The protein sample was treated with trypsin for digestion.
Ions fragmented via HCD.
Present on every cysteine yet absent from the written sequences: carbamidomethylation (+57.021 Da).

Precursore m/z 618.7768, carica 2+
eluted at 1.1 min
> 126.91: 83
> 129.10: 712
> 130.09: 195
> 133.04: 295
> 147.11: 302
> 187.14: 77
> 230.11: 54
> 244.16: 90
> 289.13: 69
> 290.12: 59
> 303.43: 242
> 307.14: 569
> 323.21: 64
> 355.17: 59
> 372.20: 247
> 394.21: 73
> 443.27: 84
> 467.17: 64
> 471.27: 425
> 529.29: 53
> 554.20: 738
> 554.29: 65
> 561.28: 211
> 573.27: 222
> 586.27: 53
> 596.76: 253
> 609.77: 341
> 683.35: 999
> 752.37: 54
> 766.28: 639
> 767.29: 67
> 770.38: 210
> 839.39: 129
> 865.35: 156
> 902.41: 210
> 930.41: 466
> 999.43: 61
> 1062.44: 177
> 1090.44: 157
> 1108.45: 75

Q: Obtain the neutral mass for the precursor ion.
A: The calculation (m/z − 1.00728) × 2 returns 1235.539 Da.

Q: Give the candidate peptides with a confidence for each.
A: TNRVPDSCCK
How sure: very high, 99%

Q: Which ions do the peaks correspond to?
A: 147.11 y1 | 307.14 y2 | 467.17 y3 | 554.20 y4 | 766.28 y6 | 865.35 y7 | 372.20 b3 | 471.27 b4 | 683.35 b6 | 770.38 b7 | 930.41 b8 | 1090.44 b9 | 129.10 y1-H2O | 130.09 y1-NH3 | 289.13 y2-H2O | 290.12 y2-NH3 | 355.17 b3-NH3 | 752.37 b7-H2O | 443.27 a4 | 902.41 a8 | 1062.44 a9 | 609.77 parent-H2O^2 | 133.04 immonium C(cam)

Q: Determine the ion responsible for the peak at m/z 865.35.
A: At m/z 865.35: y7, corresponding to the last 7 residues (VPDSCCK), charge 1+.

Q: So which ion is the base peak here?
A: The signal at m/z 683.35 is annotated b6: the first 6 residues (TNRVPD), charge 1+.

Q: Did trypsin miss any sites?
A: Yes, 1; the enzyme did not cut after R3.

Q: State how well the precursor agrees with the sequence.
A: m/z (calc) = 618.7766; error = +0.3 ppm.